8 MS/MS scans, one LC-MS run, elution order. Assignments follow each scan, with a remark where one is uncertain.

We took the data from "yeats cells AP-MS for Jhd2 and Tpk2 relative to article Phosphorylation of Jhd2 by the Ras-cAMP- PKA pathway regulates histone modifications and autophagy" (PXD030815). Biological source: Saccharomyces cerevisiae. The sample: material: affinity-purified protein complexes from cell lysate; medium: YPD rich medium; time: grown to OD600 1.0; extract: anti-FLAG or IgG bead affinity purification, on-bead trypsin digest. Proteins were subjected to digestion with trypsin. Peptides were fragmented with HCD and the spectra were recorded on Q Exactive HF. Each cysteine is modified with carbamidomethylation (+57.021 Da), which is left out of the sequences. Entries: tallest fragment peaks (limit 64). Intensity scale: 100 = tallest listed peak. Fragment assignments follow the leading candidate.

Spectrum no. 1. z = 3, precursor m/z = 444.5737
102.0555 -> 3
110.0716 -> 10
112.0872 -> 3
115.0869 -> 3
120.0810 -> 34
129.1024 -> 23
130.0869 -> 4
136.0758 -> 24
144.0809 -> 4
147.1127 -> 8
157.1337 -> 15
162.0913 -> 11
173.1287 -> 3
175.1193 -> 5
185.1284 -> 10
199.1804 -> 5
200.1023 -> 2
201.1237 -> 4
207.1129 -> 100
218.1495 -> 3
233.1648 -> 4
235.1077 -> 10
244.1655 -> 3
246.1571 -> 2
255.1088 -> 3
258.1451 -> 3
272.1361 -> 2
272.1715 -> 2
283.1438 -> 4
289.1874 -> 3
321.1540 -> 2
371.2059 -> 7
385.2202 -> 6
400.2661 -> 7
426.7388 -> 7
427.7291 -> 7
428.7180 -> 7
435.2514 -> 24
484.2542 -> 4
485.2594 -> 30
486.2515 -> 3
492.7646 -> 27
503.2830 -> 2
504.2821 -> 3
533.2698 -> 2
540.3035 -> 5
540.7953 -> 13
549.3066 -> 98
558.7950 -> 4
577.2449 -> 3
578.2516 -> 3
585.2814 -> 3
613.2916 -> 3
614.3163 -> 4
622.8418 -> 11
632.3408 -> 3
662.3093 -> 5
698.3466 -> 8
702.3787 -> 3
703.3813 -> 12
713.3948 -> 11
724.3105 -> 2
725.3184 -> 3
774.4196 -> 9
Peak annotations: a2 = 207.1129 | y9(2+) = 549.3066 | imm. F = 120.0810 | y8(2+) = 492.7646 | y7(2+) = 435.2514 | y1-H2O = 129.1024 | y9-NH3(2+) = 540.7953 | y6 = 713.3948 | y10(2+) = 622.8418 | b2 = 235.1077 | y1 = 147.1127 | y3 = 400.2661 | y7-NH3(2+) = 426.7388 | internal-IDR = 385.2202 | y9-H2O(2+) = 540.3035 | y1-NH3 = 130.0869 | y8-NH3(2+) = 484.2542 | y2 = 244.1655 | imm. R-NH3 = 112.0872 | internal-DR = 272.1361
ID: SFIDRPTDRPK
Posterior probability: 0.99
Theoretical neutral mass: 1330.6993 Da | Intensity explained: 61% | Backbone bonds with an ion: 8 of 10 | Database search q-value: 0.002 | Protein: Trafficking protein particle complex subunit 33 (TRS33, Q99394)

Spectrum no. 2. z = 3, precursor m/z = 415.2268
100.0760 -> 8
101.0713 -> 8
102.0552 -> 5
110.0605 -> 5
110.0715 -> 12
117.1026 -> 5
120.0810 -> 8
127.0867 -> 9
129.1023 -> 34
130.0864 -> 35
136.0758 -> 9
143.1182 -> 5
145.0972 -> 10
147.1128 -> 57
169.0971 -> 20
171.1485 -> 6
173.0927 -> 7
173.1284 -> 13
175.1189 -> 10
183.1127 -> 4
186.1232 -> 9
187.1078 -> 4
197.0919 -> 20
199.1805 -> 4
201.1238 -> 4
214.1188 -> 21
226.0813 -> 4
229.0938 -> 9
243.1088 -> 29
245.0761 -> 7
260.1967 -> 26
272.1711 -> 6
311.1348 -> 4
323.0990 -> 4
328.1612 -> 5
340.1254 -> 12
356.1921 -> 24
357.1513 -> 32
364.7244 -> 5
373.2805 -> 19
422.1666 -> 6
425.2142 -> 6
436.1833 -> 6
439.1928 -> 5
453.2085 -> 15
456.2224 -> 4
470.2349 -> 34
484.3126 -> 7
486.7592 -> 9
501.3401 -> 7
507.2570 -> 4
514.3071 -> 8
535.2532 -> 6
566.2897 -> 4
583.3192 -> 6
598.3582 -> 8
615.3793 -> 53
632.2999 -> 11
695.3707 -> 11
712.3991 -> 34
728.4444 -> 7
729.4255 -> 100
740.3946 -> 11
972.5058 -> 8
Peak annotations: y1 = 175.1189 | a2 = 145.0972 | b9(2+) = 486.7592 | b9 = 972.5058 | y4 = 514.3071 | y6 = 728.4444 | b2 = 173.0927 | y2 = 272.1711 | imm. E = 102.0552 | y6(2+) = 364.7244
ID: ATVDELTNKPR
Posterior probability: 0.50
Next best: none of these - 0.50

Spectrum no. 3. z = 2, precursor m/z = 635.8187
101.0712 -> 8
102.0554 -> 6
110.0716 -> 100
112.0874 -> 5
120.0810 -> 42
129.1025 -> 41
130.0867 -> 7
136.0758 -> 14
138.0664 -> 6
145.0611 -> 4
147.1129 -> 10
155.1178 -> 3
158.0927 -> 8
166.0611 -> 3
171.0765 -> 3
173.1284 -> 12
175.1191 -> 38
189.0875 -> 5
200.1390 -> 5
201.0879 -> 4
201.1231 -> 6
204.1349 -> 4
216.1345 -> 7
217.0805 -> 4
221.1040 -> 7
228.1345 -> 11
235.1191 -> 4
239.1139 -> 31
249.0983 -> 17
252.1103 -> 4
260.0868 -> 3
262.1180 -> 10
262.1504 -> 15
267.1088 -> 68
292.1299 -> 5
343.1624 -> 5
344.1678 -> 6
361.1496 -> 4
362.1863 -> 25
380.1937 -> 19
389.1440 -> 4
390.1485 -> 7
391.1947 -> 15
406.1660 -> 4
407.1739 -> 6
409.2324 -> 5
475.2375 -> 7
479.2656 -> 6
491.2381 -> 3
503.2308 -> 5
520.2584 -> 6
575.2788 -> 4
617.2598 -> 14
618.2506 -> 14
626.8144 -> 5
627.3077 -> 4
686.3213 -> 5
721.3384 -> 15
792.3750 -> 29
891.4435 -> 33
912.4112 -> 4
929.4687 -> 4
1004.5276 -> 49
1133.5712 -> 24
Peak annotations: imm. H = 110.0716 | b2 = 267.1088 | y10 = 1004.5276 | imm. F = 120.0810 | y1 = 175.1191 | y9 = 891.4435 | a2 = 239.1139 | y8 = 792.3750 | b3-H2O = 362.1863 | y11 = 1133.5712 | b3 = 380.1937 | b2-H2O = 249.0983 | y7 = 721.3384 | internal-VAG = 228.1345 | internal-NF = 262.1180 | y1-NH3 = 158.0927 | imm. E = 102.0554 | b4 = 479.2656 | precursor-H2O(2+) = 626.8144 | imm. R-NH3 = 112.0874 | precursor-NH3(2+) = 627.3077
ID: HEIVAGNNFGGR
Posterior probability: 0.99
Theoretical neutral mass: 1269.6214 Da | Intensity explained: 64% | Backbone bonds with an ion: 6 of 11 | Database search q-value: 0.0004 | Protein: 5'-3' exoribonuclease 1 (XRN1, P22147)

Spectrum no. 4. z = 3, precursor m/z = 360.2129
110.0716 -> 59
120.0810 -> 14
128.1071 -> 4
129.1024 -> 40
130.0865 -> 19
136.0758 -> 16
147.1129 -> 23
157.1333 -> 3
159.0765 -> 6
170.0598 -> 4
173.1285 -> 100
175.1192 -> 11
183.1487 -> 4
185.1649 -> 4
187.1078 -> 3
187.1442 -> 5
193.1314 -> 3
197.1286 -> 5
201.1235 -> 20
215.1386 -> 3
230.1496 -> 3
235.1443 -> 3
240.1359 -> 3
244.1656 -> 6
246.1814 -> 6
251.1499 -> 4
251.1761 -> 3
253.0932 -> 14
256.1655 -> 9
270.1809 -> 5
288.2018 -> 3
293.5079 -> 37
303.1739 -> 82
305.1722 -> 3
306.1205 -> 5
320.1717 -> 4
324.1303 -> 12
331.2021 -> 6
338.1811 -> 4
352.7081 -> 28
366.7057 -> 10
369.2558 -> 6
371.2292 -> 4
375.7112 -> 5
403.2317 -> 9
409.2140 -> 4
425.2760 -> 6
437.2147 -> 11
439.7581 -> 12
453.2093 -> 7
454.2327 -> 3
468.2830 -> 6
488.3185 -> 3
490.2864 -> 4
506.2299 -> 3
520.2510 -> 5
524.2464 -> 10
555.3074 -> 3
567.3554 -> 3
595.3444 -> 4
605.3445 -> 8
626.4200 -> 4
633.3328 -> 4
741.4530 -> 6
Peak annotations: imm. H = 110.0716 | y1-H2O = 129.1024 | b6(2+) = 352.7081 | y1 = 147.1129 | y1-NH3 = 130.0865 | b3 = 371.2292 | a2 = 230.1496 | y5(2+) = 305.1722 | b2-H2O = 240.1359 | b5 = 567.3554
ID: KELVPHLDK
Posterior probability: 0.40
Next best: ISRIAYEVK - 0.05; none of these - 0.55
More than one peptide fits the precursor and some of the fragments.

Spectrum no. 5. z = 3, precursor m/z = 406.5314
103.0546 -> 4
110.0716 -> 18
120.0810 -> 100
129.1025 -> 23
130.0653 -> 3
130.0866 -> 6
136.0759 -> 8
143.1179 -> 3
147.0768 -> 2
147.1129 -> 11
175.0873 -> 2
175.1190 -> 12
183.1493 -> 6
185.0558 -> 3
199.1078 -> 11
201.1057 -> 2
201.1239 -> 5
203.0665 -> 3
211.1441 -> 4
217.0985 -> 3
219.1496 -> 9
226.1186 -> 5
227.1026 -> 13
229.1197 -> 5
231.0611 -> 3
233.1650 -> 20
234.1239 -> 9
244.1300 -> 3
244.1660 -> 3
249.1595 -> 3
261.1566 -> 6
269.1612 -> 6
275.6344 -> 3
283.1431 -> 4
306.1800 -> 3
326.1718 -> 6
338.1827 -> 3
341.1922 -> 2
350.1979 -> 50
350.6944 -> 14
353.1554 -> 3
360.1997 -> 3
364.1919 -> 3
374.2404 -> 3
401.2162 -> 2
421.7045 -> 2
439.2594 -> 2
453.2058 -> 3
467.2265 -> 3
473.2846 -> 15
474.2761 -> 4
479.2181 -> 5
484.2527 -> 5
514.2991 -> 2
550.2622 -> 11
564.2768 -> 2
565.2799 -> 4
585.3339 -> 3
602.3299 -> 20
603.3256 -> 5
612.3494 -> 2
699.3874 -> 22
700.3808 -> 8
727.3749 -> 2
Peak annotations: imm. F = 120.0810 | a2 = 233.1650 | imm. H = 110.0716 | y2 = 269.1612 | y4 = 484.2527 | y8(2+) = 479.2181 | y6(2+) = 364.1919 | y4-NH3 = 467.2265 | internal-TNH = 353.1554 | y6 = 727.3749 | y5 = 612.3494 | y7(2+) = 421.7045
ID: FIDDDKTNHL
Posterior probability: 0.95
Theoretical neutral mass: 1216.5724 Da | Intensity explained: 32% | Backbone bonds with an ion: 6 of 9 | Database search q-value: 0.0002 | Protein: Rho GDP-dissociation inhibitor (RDI1, Q12434)

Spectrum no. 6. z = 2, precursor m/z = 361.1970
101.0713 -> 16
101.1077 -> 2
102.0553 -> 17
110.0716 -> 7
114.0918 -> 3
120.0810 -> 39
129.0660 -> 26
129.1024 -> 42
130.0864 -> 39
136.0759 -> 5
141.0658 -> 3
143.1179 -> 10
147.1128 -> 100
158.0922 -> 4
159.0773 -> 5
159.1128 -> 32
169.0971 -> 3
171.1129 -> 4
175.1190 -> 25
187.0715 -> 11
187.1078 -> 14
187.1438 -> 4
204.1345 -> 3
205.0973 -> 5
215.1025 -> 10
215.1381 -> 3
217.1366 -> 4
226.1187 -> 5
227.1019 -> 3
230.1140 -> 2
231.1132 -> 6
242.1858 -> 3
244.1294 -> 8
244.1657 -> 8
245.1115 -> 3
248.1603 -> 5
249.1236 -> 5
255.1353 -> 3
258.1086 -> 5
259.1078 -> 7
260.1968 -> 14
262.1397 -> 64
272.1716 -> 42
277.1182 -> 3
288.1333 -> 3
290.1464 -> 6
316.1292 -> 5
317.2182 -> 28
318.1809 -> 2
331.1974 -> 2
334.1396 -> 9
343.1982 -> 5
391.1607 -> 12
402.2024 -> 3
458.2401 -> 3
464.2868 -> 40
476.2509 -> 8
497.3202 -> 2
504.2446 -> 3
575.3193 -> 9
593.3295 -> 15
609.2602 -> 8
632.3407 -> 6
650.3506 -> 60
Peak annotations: y1 = 147.1128 | y6 = 650.3506 | y1-H2O = 129.1024 | y4 = 464.2868 | imm. F = 120.0810 | y1-NH3 = 130.0864 | y3 = 317.2182 | b2 = 129.0660 | imm. E = 102.0553 | a2 = 101.0713 | y5 = 593.3295 | y2 = 260.1968 | internal-GEFG = 391.1607 | internal-GE = 187.0715 | internal-GL-CO = 143.1179 | y5-H2O = 575.3193 | internal-GEF = 334.1396 | internal-EF-H2O = 259.1078 | y6-H2O = 632.3407 | internal-FG = 205.0973 | b3 = 258.1086 | internal-EF-CO = 249.1236 | internal-GE-CO = 159.0773 | internal-GEF-H2O = 316.1292 | internal-GL = 171.1129 | y2-H2O = 242.1858 | internal-EF = 277.1182 | a3 = 230.1140 | internal-FGL = 318.1809 | imm. K = 101.1077
ID: AGEFGLK
Posterior probability: 0.99
Theoretical neutral mass: 720.3806 Da | Intensity explained: 64% | Backbone bonds with an ion: 6 of 6 | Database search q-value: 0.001

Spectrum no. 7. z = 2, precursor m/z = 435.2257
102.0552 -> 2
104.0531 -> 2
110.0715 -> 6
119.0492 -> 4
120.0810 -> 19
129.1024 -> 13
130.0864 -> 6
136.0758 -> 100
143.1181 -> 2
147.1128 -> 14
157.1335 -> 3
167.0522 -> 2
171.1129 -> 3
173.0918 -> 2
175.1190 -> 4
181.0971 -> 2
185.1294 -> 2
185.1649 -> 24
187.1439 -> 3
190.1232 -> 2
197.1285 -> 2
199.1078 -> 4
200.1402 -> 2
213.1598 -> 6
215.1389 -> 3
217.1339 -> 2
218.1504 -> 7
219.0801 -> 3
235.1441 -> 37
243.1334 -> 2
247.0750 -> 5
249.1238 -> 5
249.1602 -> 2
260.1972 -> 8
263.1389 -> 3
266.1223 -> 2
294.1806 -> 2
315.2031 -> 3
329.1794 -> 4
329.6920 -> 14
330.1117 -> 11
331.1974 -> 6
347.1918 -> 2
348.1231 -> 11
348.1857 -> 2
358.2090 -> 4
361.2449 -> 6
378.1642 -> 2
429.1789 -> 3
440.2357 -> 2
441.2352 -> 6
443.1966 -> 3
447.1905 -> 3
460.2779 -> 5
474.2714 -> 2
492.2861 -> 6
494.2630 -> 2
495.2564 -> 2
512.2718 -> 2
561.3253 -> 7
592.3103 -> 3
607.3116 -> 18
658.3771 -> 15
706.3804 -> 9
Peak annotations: imm. Y = 136.0758 | a2 = 235.1441 | y5 = 607.3116 | y1 = 147.1128 | y1-H2O = 129.1024 | internal-DMT = 348.1231 | internal-DMT-H2O = 330.1117 | y6 = 706.3804 | y2 = 260.1972 | y3 = 361.2449 | y1-NH3 = 130.0864 | y4 = 492.2861 | internal-DM = 247.0750 | b2 = 263.1389 | internal-TI-CO = 187.1439 | internal-DM-CO = 219.0801 | internal-VDMT = 447.1905 | internal-TI = 215.1389 | internal-TI-H2O = 197.1285 | imm. M = 104.0531 | y4-H2O = 474.2714 | b3 = 378.1642
ID: YVDMTIK
Posterior probability: 0.99
Theoretical neutral mass: 868.4364 Da | Intensity explained: 58% | Backbone bonds with an ion: 6 of 6 | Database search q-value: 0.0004 | Protein: Pentafunctional AROM polypeptide (ARO1, P08566)

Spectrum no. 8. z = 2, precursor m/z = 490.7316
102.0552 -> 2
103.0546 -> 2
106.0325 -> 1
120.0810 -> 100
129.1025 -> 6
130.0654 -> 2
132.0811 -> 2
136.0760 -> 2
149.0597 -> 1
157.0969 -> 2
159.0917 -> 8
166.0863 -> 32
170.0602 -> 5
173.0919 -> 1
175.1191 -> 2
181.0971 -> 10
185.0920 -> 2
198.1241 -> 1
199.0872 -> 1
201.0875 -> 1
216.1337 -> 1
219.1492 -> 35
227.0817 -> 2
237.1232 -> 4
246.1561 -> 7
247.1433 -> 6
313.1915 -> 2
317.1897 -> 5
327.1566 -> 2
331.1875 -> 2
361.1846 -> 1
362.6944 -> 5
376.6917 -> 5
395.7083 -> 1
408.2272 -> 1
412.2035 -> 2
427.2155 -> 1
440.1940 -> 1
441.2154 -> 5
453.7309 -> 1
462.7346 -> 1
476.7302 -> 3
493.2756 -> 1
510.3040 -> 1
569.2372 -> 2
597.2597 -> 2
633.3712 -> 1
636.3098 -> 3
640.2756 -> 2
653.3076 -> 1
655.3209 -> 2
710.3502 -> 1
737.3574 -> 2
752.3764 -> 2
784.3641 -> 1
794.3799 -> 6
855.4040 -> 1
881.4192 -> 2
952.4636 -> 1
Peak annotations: imm. F = 120.0810 | imm. W = 159.0917 | y2 = 246.1561 | y7 = 794.3799 | y5 = 636.3098 | y1 = 175.1191 | y6 = 737.3574 | y3 = 361.1846
ID: WGTFQDAR
Posterior probability: 0.90
Theoretical neutral mass: 979.4512 Da | Intensity explained: 42% | Backbone bonds with an ion: 6 of 7 | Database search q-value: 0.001 | Protein: cAMP-dependent protein kinase type 2 (TPK2, P06245)